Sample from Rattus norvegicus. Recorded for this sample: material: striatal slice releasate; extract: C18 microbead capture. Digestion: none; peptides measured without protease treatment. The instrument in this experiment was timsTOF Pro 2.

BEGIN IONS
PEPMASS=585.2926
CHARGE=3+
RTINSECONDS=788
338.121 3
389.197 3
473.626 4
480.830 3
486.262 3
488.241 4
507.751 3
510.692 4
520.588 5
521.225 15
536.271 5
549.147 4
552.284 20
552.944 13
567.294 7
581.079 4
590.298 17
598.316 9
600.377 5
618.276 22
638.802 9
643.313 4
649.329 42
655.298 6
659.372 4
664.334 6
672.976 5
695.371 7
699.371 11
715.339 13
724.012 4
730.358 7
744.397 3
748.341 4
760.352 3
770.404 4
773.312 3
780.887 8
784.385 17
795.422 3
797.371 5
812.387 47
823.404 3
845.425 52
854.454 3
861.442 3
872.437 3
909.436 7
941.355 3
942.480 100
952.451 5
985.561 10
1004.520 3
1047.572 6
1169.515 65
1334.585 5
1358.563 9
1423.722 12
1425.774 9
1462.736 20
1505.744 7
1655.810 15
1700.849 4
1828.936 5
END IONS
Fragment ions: 845.43 y7; 942.48 y8; 488.24 y12^3; 520.59 y13^3; 552.94 y14^3; 486.26 b5; 649.33 b6; 812.39 b7; 909.44 b8; 730.36 y6-18; 784.39 a7; 521.23 int(PPYY); 598.32 int(PEDKK); 618.28 int(PPPYY); 695.37 int(PPEDKK); 715.34 int(PPPPYY)
Likeliest peptide: PPPPPYYPPEDKKTQ
Conf.: 90%
Formula: C83H120N18O24 | Mass error: -9.3 ppm | Protein: WW domain-binding protein 2 (Wbp2, Q8R478) | Residues: 248-262 | Observed mass: 1752.856 Da | Order not shown by the fragments: P9-Q15